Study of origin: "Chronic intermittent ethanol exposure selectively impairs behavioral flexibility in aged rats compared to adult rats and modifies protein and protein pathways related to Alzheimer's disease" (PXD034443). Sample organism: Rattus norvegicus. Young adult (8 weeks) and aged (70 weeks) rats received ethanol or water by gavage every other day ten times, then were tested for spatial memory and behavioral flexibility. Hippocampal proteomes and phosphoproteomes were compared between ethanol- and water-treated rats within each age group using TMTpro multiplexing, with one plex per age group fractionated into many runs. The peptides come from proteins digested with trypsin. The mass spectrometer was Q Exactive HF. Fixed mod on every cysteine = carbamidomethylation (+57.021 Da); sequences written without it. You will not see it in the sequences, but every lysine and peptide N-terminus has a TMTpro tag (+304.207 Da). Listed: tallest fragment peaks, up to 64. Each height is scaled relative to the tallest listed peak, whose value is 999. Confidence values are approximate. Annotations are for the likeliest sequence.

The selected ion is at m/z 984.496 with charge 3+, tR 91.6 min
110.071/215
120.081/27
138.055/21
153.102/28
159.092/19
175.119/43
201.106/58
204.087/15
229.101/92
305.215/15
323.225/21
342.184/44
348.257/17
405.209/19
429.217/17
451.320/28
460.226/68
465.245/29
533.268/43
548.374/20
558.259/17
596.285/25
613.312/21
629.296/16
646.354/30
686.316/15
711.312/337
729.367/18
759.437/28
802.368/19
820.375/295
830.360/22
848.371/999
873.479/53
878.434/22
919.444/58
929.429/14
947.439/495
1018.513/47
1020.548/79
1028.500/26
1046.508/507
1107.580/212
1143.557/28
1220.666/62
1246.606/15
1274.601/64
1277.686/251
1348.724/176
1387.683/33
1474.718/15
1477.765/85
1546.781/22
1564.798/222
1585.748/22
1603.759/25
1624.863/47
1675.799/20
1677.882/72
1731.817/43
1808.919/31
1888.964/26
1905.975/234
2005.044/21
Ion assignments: 110.071 immonium H | 120.081 immonium F | 175.119 y1 | 201.106 int PM-28 | 229.101 int PM | 305.215 whole tag | 342.184 int PMI | 405.209 y3 | 429.217 int PMIS | 465.245 b1 | 533.268 y4 | 558.259 int PMISE | 596.285 b2 | 629.296 int PMISEA | 646.354 y5 | 711.312 b3 | 759.437 y6 | 820.375 a4 | 830.360 b4-18 | 848.371 b4 | 873.479 y7 | 919.444 a5 | 929.429 b5-18 | 947.439 b5 | 1018.513 a6 | 1020.548 y8 | 1028.500 b6-18 | 1046.508 b6 | 1107.580 y9 | 1143.557 b7 | 1220.666 y10 | 1246.606 a8 | 1274.601 b8 | 1277.686 y11 | 1348.724 y12 | 1387.683 b9 | 1474.718 b10 | 1477.765 y13 | 1546.781 y14-18 | 1564.798 y14 | 1585.748 b11-18 | 1603.759 b11 | 1677.882 y15 | 1731.817 b13 | 1808.919 y16 | 1888.964 y17-17 | 1905.975 y17 | 2005.044 y18
Peptide call: CMDHVVPMISEAGLSFNLIQTER
Confidence: 99%
Calculated mass: 2950.4676 Da
Explained intensity: 93%
Protein: sphingosine kinase (Sphk2, A6JB73)
Position in protein: 165-187
Protein's organism: Rattus norvegicus
Observed mass: 2950.466 Da
Stretches of unproven order: T21-E22